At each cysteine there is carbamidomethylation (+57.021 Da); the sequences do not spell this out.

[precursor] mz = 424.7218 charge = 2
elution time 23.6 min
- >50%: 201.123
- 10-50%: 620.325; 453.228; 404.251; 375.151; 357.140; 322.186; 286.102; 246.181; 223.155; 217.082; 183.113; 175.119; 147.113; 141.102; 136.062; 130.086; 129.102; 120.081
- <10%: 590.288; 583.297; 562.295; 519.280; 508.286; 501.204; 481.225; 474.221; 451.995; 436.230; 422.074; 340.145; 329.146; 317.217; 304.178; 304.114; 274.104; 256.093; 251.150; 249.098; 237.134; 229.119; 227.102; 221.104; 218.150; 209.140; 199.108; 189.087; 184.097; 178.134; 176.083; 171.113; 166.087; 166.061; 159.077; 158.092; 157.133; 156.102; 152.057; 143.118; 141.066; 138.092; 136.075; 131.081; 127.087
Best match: DLTDSAVK (prob. 0.99)
Mods: none
Molecular formula: C35H61N9O15
Error: +0.4 ppm
Share of listed intensity explained: 44%
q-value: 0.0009
Species: Proteus mirabilis
Labelled peaks: 129.102 (y1-H2O+), 130.086 (y1-NH3+), 147.113 (y1+), 201.123 (a2+), 229.119 (b2+), 246.181 (y2+), 256.093 (DSA-H2O internal), 274.104 (DSA internal), 286.102 (TDS-H2O internal), 304.114 (TDS internal), 317.217 (y3+), 375.151 (TDSA internal), 404.251 (y4+), 519.280 (y5+), 620.325 (y6+)

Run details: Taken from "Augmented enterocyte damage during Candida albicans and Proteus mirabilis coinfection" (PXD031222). Species in the dataset: Candida albicans and Proteus mirabilis HI4320. Sample conditions: strain: HI4320; medium: KBM cell culture medium; treatment: none (unconditioned medium); time: 5 h. The enzyme used for digestion was trypsin. The spectra were recorded on Q Exactive HF.